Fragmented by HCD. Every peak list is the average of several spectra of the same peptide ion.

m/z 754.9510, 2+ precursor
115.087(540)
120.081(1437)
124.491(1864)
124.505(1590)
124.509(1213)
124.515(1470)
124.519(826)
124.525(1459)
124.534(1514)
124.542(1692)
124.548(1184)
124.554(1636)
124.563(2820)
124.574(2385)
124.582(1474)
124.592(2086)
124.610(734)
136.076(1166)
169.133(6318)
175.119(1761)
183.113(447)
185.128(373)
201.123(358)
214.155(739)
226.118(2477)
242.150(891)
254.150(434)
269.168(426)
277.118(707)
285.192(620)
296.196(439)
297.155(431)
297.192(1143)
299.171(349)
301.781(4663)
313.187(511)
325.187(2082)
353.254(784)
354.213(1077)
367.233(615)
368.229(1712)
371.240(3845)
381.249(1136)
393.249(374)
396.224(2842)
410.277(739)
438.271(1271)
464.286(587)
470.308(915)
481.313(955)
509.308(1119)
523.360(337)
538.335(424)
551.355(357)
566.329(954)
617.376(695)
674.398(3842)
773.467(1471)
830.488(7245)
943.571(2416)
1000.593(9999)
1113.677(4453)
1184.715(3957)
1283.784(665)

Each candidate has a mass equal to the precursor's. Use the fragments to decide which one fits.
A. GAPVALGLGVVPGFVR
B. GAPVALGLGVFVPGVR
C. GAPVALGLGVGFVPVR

Option: C; peptide: GAPVALGLGVGFVPVR. Matches (b and y ions) = 14 for A, 14 for B and 17 for C.

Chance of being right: 99%
Ions assigned:
ion	m/z
y10	1000.593
y8	830.488
y11	1113.677
y12	1184.715
y3	371.240
y6	674.398
b5	396.224
b3	226.118
y9	943.571
b4	325.187
y1	175.119
a5	368.229
y7	773.467
Imm-F	120.081
int PVALG	438.271
a4	297.192
int PVAL	381.249
b6	509.308
y3-NH3	354.213
a6	481.313
b7	566.329
y4	470.308
int ALG	242.150
y5	617.376
y13	1283.784
int VPV	296.196
a7	538.335
int AL	185.128
int PVALGL	551.355